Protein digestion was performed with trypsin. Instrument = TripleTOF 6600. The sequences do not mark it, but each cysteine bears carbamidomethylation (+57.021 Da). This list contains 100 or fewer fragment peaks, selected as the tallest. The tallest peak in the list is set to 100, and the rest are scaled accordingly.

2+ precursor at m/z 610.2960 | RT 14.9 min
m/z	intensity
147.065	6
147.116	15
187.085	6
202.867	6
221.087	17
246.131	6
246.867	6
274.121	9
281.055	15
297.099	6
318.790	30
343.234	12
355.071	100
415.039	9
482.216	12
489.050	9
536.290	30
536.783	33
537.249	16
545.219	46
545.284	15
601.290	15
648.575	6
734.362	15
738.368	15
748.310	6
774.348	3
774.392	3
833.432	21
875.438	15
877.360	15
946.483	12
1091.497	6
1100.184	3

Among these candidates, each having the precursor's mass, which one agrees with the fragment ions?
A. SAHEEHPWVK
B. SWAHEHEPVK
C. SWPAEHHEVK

Choice B (SWAHEHEPVK).

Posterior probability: 0.99
Peak assignments: 343.234 y3; 738.368 y6; 875.438 y7; 946.483 y8; 274.121 b2; 482.216 b4; 748.310 b6; 877.360 b7; 537.249 b9++; 601.290 p-H2O++